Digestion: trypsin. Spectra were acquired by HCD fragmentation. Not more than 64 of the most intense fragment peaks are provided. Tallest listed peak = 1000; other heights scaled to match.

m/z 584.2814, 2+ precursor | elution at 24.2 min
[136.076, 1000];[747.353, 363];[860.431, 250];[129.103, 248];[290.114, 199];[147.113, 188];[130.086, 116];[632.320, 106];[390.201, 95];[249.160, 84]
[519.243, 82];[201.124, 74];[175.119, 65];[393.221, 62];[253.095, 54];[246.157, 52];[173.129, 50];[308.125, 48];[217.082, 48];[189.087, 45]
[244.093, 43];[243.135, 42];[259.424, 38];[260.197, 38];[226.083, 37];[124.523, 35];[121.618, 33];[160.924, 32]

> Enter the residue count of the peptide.
10 residues long.

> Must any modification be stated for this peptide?
No, there is none to report.

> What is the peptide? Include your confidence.
GSYLDLENEK
Assignment confidence: confident, 99%

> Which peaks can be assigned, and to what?
129.103 is y1-18, 130.086 is y1-17, 136.076 is immonium Y, 147.113 is y1, 226.083 is EN-18 internal, 243.135 is LE internal, 244.093 is EN internal, 290.114 is b3-18, 308.125 is b3, 390.201 is y3, 519.243 is y4, 632.320 is y5, 747.353 is y6, 860.431 is y7

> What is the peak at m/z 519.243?
m/z 519.243: y4, the last 4 residues (ENEK), charge 1+.